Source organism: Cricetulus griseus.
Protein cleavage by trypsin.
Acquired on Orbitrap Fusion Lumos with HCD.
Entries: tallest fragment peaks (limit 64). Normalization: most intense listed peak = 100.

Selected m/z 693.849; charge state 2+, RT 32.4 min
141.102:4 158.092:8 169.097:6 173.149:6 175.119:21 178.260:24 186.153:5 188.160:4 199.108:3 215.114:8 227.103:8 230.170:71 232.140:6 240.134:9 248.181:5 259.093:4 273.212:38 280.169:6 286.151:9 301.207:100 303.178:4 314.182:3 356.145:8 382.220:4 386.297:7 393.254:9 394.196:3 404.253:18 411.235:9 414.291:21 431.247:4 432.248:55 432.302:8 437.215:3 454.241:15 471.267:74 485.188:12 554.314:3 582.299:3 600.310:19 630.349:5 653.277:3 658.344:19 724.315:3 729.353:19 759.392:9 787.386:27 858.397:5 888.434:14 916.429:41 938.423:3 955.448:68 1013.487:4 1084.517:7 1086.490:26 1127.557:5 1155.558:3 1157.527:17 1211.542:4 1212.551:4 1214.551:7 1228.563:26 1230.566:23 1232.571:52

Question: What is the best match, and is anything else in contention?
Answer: {"(+229.16)-AMPEEEPAAGR": 0.99}

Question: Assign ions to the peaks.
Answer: 141.102 -> PA-CO internal | 158.092 -> y1-NH3 | 169.097 -> PA internal | 175.119 -> y1 | 199.108 -> PE-CO internal | 215.114 -> y2-NH3 | 227.103 -> PE internal | 230.170 -> intact tag | 232.140 -> y2 | 240.134 -> PAA internal | 259.093 -> EE internal | 273.212 -> a1 | 286.151 -> y3-NH3 | 301.207 -> b1 | 303.178 -> y3 | 356.145 -> PEE internal | 404.253 -> a2 | 432.248 -> b2 | 454.241 -> y5-NH3 | 471.267 -> y5 | 485.188 -> PEEE internal | 582.299 -> y6-H2O | 600.310 -> y6 | 630.349 -> a4 | 653.277 -> PEEEPA internal | 658.344 -> b4 | 729.353 -> y7 | 759.392 -> a5 | 787.386 -> b5 | 858.397 -> y8 | 888.434 -> a6 | 916.429 -> b6 | 938.423 -> y9-NH3 | 955.448 -> y9 | 1013.487 -> b7 | 1084.517 -> b8 | 1086.490 -> y10 | 1127.557 -> a9 | 1155.558 -> b9

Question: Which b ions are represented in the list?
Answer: b1, b2, b4, b5, b6, b7, b8 and b9.

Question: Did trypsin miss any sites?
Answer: None.

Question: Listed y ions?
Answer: y1, y2, y3, y5, y6, y7, y8, y9 and y10.